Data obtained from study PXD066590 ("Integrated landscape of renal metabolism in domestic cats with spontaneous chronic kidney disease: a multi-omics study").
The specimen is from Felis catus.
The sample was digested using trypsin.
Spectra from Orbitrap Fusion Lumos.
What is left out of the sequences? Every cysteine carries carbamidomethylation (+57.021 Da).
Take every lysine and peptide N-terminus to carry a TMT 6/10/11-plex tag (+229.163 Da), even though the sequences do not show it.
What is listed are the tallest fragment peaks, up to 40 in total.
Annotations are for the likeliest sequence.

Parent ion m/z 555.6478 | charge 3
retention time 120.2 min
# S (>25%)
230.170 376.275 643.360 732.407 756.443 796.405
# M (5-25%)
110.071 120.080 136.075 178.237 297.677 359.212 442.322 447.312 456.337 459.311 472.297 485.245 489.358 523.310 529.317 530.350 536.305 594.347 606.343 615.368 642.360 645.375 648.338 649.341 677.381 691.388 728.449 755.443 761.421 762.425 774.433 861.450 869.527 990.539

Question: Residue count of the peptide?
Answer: The peptide has 11 residues.

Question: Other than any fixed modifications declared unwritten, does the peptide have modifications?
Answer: Yes, report oxidation on M10.

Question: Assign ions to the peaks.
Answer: 376.275 (y1 +K), 523.310 (y2 +M[Oxidation]), 594.347 (y3 +A), 297.677 (y3++), 796.405 (y5 +SD), 359.212 (b1 +E), 472.297 (b2 +I), 529.317 (b3 +G), 643.360 (b4 +N), 756.443 (b5 +I), 869.527 (b6 +I), 459.311 (y2-CH4SO), 530.350 (y3-CH4SO), 645.375 (y4-CH4SO), 732.407 (y5-CH4SO), 615.368 (a4), 728.449 (a5), 230.170 (cleaved tag)

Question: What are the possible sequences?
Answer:
- EIGNIISDAM[Oxidation]K, probability 99%

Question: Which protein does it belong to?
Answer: 60 kDa heat shock protein, mitochondrial (A0ABI7YC12), residues 181 to 191.

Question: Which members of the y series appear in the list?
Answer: y1, y2, y3 and y5.

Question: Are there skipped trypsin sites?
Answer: No missed cleavages.